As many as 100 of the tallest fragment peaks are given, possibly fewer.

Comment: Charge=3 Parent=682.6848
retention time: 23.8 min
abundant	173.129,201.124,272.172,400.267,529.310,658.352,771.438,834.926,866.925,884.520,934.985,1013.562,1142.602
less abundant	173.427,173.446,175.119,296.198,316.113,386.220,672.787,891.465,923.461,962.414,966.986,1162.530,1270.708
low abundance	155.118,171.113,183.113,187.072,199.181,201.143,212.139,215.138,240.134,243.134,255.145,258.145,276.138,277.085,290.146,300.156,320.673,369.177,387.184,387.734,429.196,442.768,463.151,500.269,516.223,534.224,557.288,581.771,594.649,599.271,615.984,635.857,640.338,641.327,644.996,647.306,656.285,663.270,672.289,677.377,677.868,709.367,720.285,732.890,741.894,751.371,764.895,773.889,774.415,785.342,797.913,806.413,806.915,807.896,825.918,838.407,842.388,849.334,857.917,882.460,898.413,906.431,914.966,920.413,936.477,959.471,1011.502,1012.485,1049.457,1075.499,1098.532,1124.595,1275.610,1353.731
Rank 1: LSLGEEM[Oxidation]KEEIIEEKPR (confidence 0.99)
Modifications: oxidation on M7
Elemental formula: C87H148N22O32S
Error: -1.2 ppm
Share of listed intensity explained: 79%
Backbone bonds with an ion: 16 of 16
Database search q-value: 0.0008
Protein match: ATP-dependent RNA helicase CshA (CD630_07610, Q189V7)
Location: 426-442
Species: Clostridioides difficile
Precursor neutral mass: 2045.033 Da
Matched peaks: 658.352 is y5, 771.438 is y6, 173.129 is a2, 529.310 is y4, 866.925 is y14++, 834.926 is y14-CH4SO++, 1142.602 is y9, 201.124 is b2, 1013.562 is y8, 400.267 is y3, 272.172 is y2, 934.985 is y16-CH4SO++, 884.520 is y7, 891.465 is y15-CH4SO++, 966.986 is y16++, 1270.708 is y10, 923.461 is y15++, 1162.530 is b10, 175.119 is y1, 386.220 is y6++, 316.113 is int GEE, 296.198 is b3-H2O, 677.377 is y11-CH4SO++, 709.367 is y11++, 320.673 is y5-H2O++, 936.477 is b16++, 187.072 is int GE, 741.894 is y12-CH4SO++, 1124.595 is y9-H2O, 640.338 is y5-H2O, 641.327 is y5-NH3, 635.857 is y10++, 1275.610 is b11, 1353.731 is y11-CH4SO, 183.113 is b2-H2O, 255.145 is y2-NH3, 615.984 is y15+++, 773.889 is y12++, 1098.532 is b10-CH4SO, 806.915 is y13-CH4SO++ M+1, 581.771 is b10++, 764.895 is y12-H2O++, 171.113 is int LG, 277.085 is int EM[Oxidation], 258.145 is int KE, 463.151 is int GEEM[Oxidation], 857.917 is y14-H2O++, 243.134 is int EI, 500.269 is b5, 215.138 is int EI-CO, 240.134 is int KE-H2O, 914.966 is y15-NH3++, 838.407 is y13++, 276.138 is int M[Oxidation]K, 534.224 is int EEM[Oxidation]K, 300.156 is int LGE, 429.196 is int LGEE, 806.413 is y13-CH4SO++, 442.768 is y7++

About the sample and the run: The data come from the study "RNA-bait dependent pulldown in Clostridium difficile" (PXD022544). Sample origin: Clostridioides difficile 630. Sample conditions: strain: 630; material: cell lysate; extract: RNA-bait pull-down eluate (streptavidin beads). Cleaved with trypsin. The spectra come from Orbitrap Fusion, and fragmentation was by HCD.